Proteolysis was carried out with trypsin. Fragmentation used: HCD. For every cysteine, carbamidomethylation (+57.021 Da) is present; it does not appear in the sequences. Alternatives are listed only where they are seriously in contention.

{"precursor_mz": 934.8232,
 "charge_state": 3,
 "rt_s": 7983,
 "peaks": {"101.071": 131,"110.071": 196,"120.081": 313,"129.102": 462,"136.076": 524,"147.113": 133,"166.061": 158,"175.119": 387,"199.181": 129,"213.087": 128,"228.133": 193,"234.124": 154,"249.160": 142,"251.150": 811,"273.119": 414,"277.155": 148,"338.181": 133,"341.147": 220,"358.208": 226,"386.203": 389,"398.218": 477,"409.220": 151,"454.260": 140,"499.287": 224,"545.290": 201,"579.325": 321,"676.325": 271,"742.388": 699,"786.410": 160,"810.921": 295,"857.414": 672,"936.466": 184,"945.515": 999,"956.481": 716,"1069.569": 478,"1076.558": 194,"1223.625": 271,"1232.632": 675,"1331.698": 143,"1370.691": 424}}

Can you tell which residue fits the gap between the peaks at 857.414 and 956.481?
A residue mass of 99.068, that of valine (V), matches the observed gap of 99.067.

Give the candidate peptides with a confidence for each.
ASNLLLNYKNPDQVYLVDYGLAYR [very strong]

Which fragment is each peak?
Q immonium 101.071
Y immonium 136.076
y1 175.119
internal-PD 213.087
internal-NL 228.133
internal-YL-CO 249.160
b3 273.119
internal-YL 277.155
y2 338.181
internal-PDQ 341.147
a4 358.208
b4 386.203
y3 409.220
b5 499.287
y5 579.325
y6 742.388
y7 857.414
y8 956.481
y9 1069.569
y10 1232.632
y11 1331.698

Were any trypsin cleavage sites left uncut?
missed=1; after K9.

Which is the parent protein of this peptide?
Serine/threonine-protein kinase VRK1 (VRK1, Q99986), residues 180 to 203.

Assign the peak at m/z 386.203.
m/z 386.203 is b4: the first 4 residues (ASNL), charge 1+.